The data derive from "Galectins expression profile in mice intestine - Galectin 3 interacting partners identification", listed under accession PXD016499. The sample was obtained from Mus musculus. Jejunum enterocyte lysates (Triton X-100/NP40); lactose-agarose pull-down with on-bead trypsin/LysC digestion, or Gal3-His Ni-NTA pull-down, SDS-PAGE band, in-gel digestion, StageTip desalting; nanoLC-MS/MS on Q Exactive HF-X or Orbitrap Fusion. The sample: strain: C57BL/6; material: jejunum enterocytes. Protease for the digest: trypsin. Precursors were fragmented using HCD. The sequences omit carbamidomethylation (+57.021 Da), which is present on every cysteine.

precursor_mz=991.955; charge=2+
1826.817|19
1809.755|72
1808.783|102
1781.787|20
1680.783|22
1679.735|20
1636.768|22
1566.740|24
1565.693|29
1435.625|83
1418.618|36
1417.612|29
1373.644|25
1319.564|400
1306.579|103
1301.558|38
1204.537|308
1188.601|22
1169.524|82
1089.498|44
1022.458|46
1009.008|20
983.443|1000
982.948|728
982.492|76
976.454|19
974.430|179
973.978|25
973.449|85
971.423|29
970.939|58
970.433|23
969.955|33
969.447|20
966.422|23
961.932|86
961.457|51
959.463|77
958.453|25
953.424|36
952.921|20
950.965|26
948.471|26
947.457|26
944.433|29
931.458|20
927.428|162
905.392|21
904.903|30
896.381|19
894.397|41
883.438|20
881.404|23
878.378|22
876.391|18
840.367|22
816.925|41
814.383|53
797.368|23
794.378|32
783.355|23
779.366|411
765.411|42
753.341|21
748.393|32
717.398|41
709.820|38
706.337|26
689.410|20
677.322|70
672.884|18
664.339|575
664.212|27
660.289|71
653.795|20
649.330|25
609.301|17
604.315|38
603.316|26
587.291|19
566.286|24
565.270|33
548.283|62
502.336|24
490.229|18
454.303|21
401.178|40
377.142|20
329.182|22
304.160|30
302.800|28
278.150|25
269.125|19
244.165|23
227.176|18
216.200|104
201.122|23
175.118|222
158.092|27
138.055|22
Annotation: 175.118: y1, 304.160: y2, 565.270: y4, 664.339: y5, 779.366: y6, 894.397: y7, 1022.458: y8, 1169.524: y9, 1306.579: y10, 653.795: y10^2+, 1435.625: y11, 927.428: y14^2+, 548.283: b4, 677.322: b5, 814.383: b6, 961.457: b7, 1089.498: b8, 1204.537: b9, 1319.564: b10, 660.289: b10^2+, 1418.618: b11, 709.820: b11^2+, 1565.693: b12, 783.355: b12^2+, 1679.735: b13, 840.367: b13^2+, 1808.783: b14, 904.903: b14^2+, 158.092: y1-17, 401.178: y3-17, 876.391: y7-18, 1417.612: y11-18, 797.368: b6-17, 944.433: b7-17, 1301.558: b10-18, 896.381: b14-17^2+, 201.122: a2, 649.330: a5, 982.948: parent-18^2+, 983.443: parent-17^2+, 490.229: int VFNE
First choice: EVYREHFQDDVFNER
Confidence: 99%
Elemental formula: C87H123N25O29
Calculated monoisotopic mass: 1981.8919 Da
Intensity explained: 72%
Protein match: Nicotinamide phosphoribosyltransferase (Nampt, Q99KQ4)
Protein positions: 85-99
Protein's organism: Mus musculus
Stretches of unproven order: V2-R4